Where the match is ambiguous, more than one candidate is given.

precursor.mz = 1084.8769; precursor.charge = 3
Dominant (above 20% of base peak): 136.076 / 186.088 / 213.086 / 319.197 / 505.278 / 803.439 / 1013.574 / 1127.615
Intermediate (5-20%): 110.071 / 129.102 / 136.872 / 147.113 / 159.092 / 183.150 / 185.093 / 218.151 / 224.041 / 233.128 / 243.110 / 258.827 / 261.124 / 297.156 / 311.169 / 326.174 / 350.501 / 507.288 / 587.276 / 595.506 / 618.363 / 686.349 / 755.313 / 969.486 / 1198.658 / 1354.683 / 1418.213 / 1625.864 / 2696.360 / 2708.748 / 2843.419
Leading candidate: YPSMFEPVHGSAPDIAGQGLANPIGQIWTAK [90%]
Explained intensity: 75%; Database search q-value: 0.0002; From protein: Probable tartrate dehydrogenase/decarboxylase (ycsA, P42958); Position in protein: 272-302; Taxon: Bacillus subtilis; Precursor neutral mass: 3251.609 Da
Explained peaks:
110.071: immonium H
129.102: y1-H2O
136.076: immonium Y
147.113: y1
159.092: immonium W
185.093: internal PS
186.088: internal GQ
213.086: internal PD
218.151: y2
233.128: a2
243.110: b2-H2O
261.124: b2
319.197: y3
326.174: internal EPV
505.278: y4
507.288: y9(2+)
618.363: y5
755.313: b6
803.439: y7
1013.574: y9
1127.615: y10
1198.658: y11

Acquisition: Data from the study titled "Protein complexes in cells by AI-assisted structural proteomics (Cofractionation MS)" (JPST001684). The sample comes from Bacillus subtilis subsp. subtilis str. 168. Recorded for this sample: strain: 168. Proteins were subjected to digestion with trypsin. Mass spectrometer: Q Exactive.